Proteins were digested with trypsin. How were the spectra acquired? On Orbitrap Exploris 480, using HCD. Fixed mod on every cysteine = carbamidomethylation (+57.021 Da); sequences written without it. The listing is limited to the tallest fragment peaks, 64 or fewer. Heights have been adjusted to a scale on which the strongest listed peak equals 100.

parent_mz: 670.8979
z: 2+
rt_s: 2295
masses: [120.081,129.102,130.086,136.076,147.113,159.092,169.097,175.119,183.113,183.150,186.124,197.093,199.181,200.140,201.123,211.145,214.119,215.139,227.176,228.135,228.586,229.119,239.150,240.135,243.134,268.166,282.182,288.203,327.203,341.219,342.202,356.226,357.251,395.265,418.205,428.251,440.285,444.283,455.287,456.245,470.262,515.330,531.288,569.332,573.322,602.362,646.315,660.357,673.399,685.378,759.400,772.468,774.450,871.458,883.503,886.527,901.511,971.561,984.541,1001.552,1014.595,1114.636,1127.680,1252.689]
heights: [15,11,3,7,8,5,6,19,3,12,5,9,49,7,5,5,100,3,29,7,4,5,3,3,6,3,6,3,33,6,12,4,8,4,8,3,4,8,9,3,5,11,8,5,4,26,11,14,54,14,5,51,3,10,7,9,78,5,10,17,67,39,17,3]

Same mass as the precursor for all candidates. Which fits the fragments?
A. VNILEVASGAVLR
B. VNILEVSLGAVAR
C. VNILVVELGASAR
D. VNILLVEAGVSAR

Candidate A. b and y ion matches: 13 for A, 10 for B, 7 for C and 7 for D.

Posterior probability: 99%
Identified fragments: b2 at 214.119, y9 at 901.511, y10 at 1014.595, y7 at 673.399, y8 at 772.468, b3 at 327.203, y6 at 602.362, y1 at 175.119, y11 at 1127.680, int(LEV) at 342.202, y5 at 515.330, b2-NH3 at 197.093, int(NI-CO) at 200.140, int(NI) at 228.135, int(NIL) at 341.219, int(LE) at 243.134, int(EV) at 229.119, a2 at 186.124, b5 at 569.332, int(EV-CO) at 201.123, int(NILE) at 470.262, b4 at 440.285, int(LE-CO) at 215.139, y2 at 288.203
Further peaks fit a co-eluting peptide: IILDLISESPIK/2 at m/z 670.91, with y1 at 147.113, b2 at 227.176, y3 at 357.251, y4 at 444.283, b4 at 455.287, y5 at 573.322, y6 at 660.357, y8 at 886.527, y9 at 1001.552, y10 at 1114.636